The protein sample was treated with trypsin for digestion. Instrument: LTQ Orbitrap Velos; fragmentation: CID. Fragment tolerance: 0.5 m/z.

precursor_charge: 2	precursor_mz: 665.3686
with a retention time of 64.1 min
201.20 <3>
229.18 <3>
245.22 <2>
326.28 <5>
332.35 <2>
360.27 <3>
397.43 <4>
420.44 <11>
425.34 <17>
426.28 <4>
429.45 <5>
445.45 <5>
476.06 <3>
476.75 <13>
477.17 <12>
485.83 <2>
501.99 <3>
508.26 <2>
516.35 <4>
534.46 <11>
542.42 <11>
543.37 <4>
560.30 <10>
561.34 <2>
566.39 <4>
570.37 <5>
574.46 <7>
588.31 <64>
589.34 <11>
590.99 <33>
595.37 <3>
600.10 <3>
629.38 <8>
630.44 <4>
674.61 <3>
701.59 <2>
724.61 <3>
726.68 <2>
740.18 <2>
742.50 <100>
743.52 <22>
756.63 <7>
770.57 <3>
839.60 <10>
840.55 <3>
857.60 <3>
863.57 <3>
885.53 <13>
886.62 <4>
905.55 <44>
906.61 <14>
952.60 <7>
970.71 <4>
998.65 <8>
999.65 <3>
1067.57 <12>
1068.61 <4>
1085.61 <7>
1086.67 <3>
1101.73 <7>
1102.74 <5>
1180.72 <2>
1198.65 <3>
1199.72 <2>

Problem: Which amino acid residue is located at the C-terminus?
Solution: Leucine or isoleucine, written L/I.

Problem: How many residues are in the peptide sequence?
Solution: The peptide has 12 residues.

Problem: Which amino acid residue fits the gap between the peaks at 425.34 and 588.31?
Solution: Spacing 162.97 -> tyrosine (Y), residue mass 163.06.

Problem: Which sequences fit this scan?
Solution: DLPVYPAELSLL (0.99)

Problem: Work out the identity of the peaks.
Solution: 201.20 [a2] | 229.18 [b2] | 245.22 [y2] | 326.28 [b3] | 332.35 [y3] | 397.43 [a4] | 425.34 [b4] | 426.28 [b4 isotope] | 445.45 [y4] | 560.30 [a5] | 570.37 [b5-H2O] | 574.46 [y5] | 588.31 [b5] | 589.34 [b5 isotope] | 724.61 [y7-H2O] | 742.50 [y7] | 743.52 [y7 isotope] | 885.53 [b8] | 886.62 [b8 isotope] | 905.55 [y8] | 906.61 [y8 isotope] | 998.65 [b9] | 999.65 [b9 isotope] | 1067.57 [b10-H2O] | 1068.61 [b10-H2O isotope] | 1085.61 [b10] | 1086.67 [b10 isotope] | 1101.73 [y10] | 1102.74 [y10 isotope] | 1180.72 [b11-H2O] | 1198.65 [b11] | 1199.72 [b11 isotope]

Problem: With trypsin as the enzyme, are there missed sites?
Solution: Missed cleavages: none.

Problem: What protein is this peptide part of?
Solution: Transcription factor Atoh1 (Atoh1, P48985), residues 43 to 54.